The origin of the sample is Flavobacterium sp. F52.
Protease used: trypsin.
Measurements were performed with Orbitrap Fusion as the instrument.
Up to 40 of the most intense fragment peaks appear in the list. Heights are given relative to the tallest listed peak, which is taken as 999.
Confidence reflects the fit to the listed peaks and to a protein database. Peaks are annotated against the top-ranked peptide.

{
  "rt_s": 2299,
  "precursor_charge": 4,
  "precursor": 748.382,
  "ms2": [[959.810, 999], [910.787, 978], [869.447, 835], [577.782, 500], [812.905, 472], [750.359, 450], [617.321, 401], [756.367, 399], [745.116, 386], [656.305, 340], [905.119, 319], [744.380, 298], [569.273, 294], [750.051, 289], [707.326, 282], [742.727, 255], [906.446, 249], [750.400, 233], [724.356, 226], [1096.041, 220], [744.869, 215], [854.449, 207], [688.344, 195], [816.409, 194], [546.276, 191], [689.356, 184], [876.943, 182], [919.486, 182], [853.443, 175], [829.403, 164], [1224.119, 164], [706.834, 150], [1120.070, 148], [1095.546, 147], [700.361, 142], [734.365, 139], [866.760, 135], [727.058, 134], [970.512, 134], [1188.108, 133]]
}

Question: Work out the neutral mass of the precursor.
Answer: The expression (m/z − 1.00728) × 4 evaluates to 2989.499 Da.

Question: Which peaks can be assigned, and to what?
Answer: 546.28 y4 | 617.32 y5 +A | 688.34 y6 +A | 656.31 y11++ | 706.83 y12++ +T | 756.37 y13++ +V | 812.91 y14++ +L | 869.45 y15++ +I | 853.44 y23+++ | 910.79 y25+++ +GD | 959.81 y26+++ +F | 577.78 b11++ | 1095.55 b20++ | 569.27 b11-NH3++ | 1096.04 b20++ iso1

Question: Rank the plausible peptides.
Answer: LFGDIHAQGNTVILVTHEEDIAAYAHR
ID confidence: very high

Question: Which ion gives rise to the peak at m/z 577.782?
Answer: m/z 577.782 is labelled b11++, which refers to the first 11 residues (LFGDIHAQGNT), charge 2+.

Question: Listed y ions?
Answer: y4, y5, y6, y11, y12, y13, y14, y15, y23, y25 and y26.